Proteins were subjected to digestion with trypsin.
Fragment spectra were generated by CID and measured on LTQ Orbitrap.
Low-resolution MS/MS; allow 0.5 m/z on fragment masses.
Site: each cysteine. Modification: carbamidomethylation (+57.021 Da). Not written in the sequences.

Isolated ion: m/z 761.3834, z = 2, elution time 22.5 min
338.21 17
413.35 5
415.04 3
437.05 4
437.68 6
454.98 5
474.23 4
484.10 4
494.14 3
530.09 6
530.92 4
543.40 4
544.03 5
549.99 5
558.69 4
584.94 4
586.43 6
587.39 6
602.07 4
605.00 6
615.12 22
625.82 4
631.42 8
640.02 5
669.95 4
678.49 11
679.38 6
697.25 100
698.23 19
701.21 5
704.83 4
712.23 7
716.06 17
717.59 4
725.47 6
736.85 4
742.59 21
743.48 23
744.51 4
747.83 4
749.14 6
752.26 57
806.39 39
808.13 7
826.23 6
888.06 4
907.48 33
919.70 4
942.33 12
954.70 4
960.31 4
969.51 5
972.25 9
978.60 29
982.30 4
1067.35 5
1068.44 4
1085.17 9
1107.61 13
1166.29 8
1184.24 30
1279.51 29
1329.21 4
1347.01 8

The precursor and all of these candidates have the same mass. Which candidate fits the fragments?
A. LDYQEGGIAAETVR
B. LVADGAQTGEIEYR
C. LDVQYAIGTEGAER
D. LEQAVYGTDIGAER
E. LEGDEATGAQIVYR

E, i.e. LEGDEATGAQIVYR. The b and y ions that match come to 2 for A, 4 for B, 1 for C, 3 for D and 19 for E.

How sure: near certain
Peaks accounted for: 338.21: y2, 437.05: y3, 678.49: y5, 806.39: y7, 907.48: y8, 978.60: y9, 1107.61: y10, 1279.51: y12, 704.83: y13(2+), 415.04: b4, 544.03: b5, 615.12: b6, 716.06: b7, 972.25: b10, 631.42: y12-18(2+), 826.23: b9-18, 1067.35: b11-18, 1166.29: b12-18, 752.26: p-18(2+), 679.38: y5+i